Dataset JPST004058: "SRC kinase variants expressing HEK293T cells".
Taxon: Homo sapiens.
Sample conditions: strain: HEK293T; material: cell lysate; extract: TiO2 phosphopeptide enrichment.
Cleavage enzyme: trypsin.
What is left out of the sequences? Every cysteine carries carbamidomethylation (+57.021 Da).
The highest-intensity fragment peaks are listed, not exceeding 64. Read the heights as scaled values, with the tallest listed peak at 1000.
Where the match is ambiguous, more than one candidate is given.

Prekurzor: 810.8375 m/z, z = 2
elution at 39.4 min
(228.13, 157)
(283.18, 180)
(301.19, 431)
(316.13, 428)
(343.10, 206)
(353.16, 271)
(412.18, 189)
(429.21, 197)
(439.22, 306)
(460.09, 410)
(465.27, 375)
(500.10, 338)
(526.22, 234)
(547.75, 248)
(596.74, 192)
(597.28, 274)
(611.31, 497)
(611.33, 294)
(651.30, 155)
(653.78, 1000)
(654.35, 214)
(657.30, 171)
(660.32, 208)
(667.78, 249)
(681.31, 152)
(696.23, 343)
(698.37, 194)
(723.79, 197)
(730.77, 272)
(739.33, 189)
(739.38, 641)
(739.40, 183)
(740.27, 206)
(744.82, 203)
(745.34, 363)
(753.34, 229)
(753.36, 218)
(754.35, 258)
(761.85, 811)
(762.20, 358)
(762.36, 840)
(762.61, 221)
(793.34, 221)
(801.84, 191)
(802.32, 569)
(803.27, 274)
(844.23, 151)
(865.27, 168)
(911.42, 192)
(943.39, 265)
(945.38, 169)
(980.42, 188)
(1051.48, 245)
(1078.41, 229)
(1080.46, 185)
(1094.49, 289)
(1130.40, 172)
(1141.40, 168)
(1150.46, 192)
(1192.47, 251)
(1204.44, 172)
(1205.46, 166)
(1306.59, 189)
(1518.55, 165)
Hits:
#1 WELNS[Phospho]GDGAFYGPK, confident, 99%
Molecular formula: C71H98N17O25P | Calculated monoisotopic mass: 1619.6657 Da | Mass error: -3.3 ppm | Matched intensity: 36% | Species: Homo sapiens | Precursor neutral mass: 1619.660 Da | Stretches of unproven order: W1-E2, G6-D7, G8-A9, F10-Y11, G12-K14
Fragment ions:
m/z 301.19: y3 +GPK
m/z 611.31: y5 +FY
m/z 739.38: y7 +GA
m/z 911.42: y9 +GD
m/z 1078.41: y10 +S[Phospho]
m/z 1192.47: y11 +N
m/z 596.74: y11^2
m/z 316.13: b2 +WE
m/z 429.21: b3 +L
m/z 1094.49: y11-98
m/z 547.75: y11-98^2
m/z 526.22: b4-17
m/z 865.27: b7-17
m/z 761.85: parent-98^2
m/z 801.84: parent-18^2
m/z 802.32: parent-17^2
m/z 762.36: parent-98^2 iso1